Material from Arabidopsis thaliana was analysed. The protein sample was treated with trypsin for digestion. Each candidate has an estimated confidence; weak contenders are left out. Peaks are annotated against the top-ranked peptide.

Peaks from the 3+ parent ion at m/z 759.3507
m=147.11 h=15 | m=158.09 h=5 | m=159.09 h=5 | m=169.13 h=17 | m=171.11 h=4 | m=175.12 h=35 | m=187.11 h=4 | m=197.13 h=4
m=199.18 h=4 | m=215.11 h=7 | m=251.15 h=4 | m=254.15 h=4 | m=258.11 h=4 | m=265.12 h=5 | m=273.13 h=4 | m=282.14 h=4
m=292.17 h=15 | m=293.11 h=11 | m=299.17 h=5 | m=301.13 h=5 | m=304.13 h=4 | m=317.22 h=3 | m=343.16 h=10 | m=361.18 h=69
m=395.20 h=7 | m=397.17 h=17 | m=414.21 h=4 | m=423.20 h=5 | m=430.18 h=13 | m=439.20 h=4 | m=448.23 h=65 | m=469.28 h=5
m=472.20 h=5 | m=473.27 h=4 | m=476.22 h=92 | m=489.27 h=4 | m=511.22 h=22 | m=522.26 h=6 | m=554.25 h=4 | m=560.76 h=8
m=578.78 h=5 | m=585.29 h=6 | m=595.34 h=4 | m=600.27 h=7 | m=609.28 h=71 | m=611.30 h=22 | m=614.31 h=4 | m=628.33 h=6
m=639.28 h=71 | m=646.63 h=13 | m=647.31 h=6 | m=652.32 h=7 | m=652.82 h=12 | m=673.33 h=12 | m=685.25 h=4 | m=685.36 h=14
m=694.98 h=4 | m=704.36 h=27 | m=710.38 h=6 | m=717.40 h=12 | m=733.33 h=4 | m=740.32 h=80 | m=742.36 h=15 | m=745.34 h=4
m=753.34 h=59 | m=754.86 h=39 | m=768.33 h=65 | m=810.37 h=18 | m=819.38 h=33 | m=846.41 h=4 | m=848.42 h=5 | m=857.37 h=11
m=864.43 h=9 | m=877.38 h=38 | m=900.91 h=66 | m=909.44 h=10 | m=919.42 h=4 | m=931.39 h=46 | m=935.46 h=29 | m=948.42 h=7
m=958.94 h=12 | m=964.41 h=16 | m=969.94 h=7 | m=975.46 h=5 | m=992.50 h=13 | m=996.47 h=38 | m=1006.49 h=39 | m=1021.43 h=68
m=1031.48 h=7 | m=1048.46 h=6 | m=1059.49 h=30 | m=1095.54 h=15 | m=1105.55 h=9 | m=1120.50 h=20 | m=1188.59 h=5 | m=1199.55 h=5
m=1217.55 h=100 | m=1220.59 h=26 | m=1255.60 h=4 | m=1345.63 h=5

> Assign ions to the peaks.
1217.55 (y11), 476.22 (b4), 740.32 (y6), 609.28 (y11 2+), 639.28 (b5), 361.18 (y3), 1021.43 (y9), 900.91 (b15 2+), 768.33 (b6), 448.23 (a4), 753.34 (p-H2O 3+), 931.39 (b7), 754.86 (y13 2+), 877.38 (y7), 175.12 (y1), 819.38 (b14 2+), 1059.49 (b8), 511.22 (y9 2+), 1120.50 (y10), 810.37 (b14-H2O 2+), 169.13 (int(PV-CO)), 964.41 (y8), 292.17 (int(YK)), 646.63 (y16 3+), 430.18 (y7-H2O 2+), 673.33 (y12 2+), 293.11 (int(YE)), 560.76 (y10 2+), 600.27 (y11-H2O 2+), 1199.55 (y11-H2O), 578.78 (b9 2+), 301.13 (int(HY)), 1345.63 (y12), 265.12 (int(TY)), 158.09 (y1-NH3), 1255.60 (b10), 273.13 (int(HY-CO)), 254.15 (int(PVG)), 439.20 (y7 2+), 251.15 (int(LH)), 197.13 (int(PV))

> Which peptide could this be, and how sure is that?
(-17.03)-QNLHYEYKPVGSHTYDGER 0.99